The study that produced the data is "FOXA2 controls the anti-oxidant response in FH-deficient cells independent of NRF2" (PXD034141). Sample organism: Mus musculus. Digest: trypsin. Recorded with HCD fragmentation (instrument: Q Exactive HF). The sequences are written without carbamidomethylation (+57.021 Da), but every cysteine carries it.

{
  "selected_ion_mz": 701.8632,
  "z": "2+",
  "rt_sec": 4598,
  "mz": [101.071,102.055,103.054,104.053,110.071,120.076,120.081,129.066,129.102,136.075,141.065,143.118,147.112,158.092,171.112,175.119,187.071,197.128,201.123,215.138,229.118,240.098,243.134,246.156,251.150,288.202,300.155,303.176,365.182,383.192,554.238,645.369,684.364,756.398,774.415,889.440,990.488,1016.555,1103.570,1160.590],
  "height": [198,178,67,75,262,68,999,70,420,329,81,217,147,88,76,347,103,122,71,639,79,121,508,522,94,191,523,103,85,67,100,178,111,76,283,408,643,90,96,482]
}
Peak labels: y1 175.119, y2 288.202, y5 645.369, y6 774.415, y7 889.440, y8 990.488, y9 1103.570, y10 1160.590, b2 243.134, b3 300.155, y1-NH3 158.092, y6-H2O 756.398, a2 215.138, int. GL-CO 143.118, int. GL 171.112, int. EG 187.071, immonium E 102.055, immonium F 120.081
Suggested sequence: LEGLTDEIN[-17.0265]FLR [70%]
Measured neutral mass: 1401.712 Da